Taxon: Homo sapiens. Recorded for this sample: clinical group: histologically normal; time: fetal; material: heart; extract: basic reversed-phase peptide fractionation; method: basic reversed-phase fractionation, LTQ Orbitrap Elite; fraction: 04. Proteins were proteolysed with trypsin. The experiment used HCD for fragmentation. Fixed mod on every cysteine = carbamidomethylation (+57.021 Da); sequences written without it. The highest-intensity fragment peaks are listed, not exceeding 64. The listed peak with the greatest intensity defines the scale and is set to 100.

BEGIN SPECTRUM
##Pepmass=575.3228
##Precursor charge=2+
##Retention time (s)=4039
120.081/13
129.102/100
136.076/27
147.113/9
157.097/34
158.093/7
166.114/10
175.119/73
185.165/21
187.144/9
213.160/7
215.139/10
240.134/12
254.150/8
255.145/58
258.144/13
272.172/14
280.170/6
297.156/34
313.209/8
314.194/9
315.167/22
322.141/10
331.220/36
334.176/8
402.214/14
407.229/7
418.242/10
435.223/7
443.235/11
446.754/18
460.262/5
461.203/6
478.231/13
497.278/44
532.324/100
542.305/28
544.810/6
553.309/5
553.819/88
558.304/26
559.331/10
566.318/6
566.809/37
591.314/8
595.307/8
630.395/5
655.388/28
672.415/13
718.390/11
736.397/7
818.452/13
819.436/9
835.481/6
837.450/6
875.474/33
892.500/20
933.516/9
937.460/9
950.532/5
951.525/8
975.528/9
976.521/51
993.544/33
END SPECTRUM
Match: (carb)-ITGYIVERR [0.99]
PTMs: carbamylation on the N-terminus | Explained intensity: 64% | Protein's organism: Homo sapiens
Identified fragments: 129.102 -> a(1), 175.119 -> y(1), 976.521 -> y(8)-NH3, 497.278 -> y(8)^2, 566.809 -> prec-NH3^2, 331.220 -> y(2), 157.097 -> b(1), 297.156 -> b(3)-H2O, 875.474 -> y(7)-NH3, 993.544 -> y(8), 655.388 -> y(5)-NH3, 542.305 -> y(4)-NH3, 136.076 -> Y immonium, 315.167 -> b(3), 185.165 -> int. IV-CO, 892.500 -> y(7), 446.754 -> y(7)^2, 478.231 -> b(4), 672.415 -> y(5), 818.452 -> y(6)-NH3, 258.144 -> b(2), 240.134 -> b(2)-H2O, 443.235 -> y(3)-NH3, 322.141 -> int. TGY, 418.242 -> y(6)^2, 559.331 -> y(4), 314.194 -> y(2)-NH3, 975.528 -> b(8), 334.176 -> int. GYI, 591.314 -> b(5), 313.209 -> y(2)-H2O, 435.223 -> int. TGYI, 213.160 -> int. IV, 158.093 -> y(1)-NH3, 566.318 -> prec-H2O^2, 280.170 -> y(4)^2, 835.481 -> y(6), 460.262 -> y(3)